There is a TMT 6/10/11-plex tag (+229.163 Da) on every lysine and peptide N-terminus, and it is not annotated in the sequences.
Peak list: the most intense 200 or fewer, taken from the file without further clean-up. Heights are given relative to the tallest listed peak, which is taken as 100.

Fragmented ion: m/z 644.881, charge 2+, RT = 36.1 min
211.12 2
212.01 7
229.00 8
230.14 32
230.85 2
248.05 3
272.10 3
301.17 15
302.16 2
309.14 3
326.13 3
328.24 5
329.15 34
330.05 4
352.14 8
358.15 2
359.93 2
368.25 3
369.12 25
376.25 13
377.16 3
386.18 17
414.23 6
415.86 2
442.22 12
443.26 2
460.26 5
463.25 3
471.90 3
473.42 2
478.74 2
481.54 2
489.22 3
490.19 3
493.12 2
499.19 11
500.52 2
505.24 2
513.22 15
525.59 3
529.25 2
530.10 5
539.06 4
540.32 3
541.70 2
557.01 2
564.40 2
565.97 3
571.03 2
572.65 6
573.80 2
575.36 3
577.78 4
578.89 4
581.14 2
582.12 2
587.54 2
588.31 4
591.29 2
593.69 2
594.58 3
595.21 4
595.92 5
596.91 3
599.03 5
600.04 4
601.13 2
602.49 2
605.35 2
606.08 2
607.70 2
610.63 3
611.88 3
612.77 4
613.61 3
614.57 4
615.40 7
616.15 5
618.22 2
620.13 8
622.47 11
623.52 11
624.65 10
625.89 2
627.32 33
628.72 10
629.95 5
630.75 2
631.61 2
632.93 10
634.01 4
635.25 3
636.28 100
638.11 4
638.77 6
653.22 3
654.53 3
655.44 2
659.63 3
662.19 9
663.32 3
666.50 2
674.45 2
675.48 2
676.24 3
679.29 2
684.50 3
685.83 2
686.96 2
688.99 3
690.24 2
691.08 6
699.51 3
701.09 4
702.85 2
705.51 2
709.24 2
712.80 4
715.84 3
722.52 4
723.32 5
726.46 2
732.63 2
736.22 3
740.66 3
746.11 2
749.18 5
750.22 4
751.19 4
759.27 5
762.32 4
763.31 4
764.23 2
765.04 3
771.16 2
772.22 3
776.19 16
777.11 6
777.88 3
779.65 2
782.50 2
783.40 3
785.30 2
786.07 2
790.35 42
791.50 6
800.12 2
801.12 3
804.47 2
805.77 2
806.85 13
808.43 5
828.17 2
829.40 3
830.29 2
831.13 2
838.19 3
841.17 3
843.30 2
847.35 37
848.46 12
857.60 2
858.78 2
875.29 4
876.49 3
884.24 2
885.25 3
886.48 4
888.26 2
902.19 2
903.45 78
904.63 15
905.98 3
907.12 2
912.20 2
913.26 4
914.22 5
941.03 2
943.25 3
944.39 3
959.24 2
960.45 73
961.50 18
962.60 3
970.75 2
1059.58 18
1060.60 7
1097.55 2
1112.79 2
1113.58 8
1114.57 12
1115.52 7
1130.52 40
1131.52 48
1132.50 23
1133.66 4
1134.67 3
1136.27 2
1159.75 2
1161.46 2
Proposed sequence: VIANYLPNR
Probability: 0.99
Other contenders: none found
Monoisotopic mass: 1287.7502 Da | Matched intensity: 38% | Bonds covered: 7 of 8 | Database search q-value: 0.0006 | Protein match: Transcriptional activator Myb (MYB, P10242) | Residues: 65-73 | Precursor neutral mass: 1287.747 Da | Residues whose order the peaks leave open: P7-N8
Identified fragments:
386.18,y3
499.19,y4
662.19,y5
776.19,y6
847.35,y7
960.45,y8
329.15,b1
442.22,b2
513.22,b3
627.32,b4
790.35,b5
903.45,b6
1114.57,b8
369.12,y3-NH3
886.48,b6-NH3
301.17,a1
414.23,a2
443.26,b2 isotope
663.32,y5 isotope
777.11,y6 isotope
791.50,b5 isotope
848.46,y7 isotope
904.63,b6 isotope
961.50,y8 isotope
1115.52,b8 isotope

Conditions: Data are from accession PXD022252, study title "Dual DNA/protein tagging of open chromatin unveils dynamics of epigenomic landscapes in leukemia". The sample material stems from Homo sapiens. Recorded for this sample: material: nuclear lysate; extract: streptavidin enrichment of biotin-tagged chromatin proteins. Digestion was done with trypsin. Acquired on LTQ Orbitrap with CID. Expect fragment mass errors of up to 0.5 m/z.